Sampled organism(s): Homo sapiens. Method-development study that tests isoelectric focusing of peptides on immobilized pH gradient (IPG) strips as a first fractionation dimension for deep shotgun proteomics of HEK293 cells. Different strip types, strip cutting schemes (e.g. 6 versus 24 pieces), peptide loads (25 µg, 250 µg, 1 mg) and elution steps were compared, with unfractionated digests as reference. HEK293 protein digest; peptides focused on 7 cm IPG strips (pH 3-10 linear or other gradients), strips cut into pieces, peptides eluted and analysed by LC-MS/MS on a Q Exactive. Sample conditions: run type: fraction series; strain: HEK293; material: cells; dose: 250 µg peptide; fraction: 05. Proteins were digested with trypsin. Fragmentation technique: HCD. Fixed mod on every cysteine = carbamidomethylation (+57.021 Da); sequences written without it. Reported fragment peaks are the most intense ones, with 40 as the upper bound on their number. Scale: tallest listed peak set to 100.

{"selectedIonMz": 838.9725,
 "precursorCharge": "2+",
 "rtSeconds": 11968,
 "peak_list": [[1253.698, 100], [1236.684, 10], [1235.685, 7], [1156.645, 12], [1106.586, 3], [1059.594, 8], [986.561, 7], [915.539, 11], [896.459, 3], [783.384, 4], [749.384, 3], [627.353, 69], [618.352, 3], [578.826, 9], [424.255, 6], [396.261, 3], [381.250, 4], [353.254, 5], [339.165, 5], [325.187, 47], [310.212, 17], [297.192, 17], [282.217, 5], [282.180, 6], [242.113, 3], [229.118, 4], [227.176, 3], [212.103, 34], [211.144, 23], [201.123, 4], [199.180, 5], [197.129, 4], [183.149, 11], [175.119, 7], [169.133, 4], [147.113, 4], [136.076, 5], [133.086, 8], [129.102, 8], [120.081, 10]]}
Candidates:
- (carb)-APLVPPGSPVVNALFR [90%]
Molecular formula: C78H125N21O20
Theoretical neutral mass: 1675.9410 Da
Source protein: Inositol-3-phosphate synthase 1 (ISYNA1, Q9NPH2)
Organism: Homo sapiens
Precursor neutral mass: 1675.930 Da
Order not shown by the fragments: A1-P2, G7-S8, P9-F15
Marked peaks: 120.081: imm(F), 169.133: int VP-CO, 175.119: y1+, 183.149: int PL-CO, 197.129: int VP, 211.144: int PL, 212.103: b2+, 242.113: int PGS, 297.192: a3+, 310.212: int PLV, 325.187: b3+, 339.165: int PPGS, 396.261: a4+, 424.255: b4+, 578.826: y11++, 627.353: y12++, 915.539: y8+, 1059.594: y10+, 1156.645: y11+, 1235.685: y12-H2O+, 1236.684: y12-H2O+ isotope, 1253.698: y12+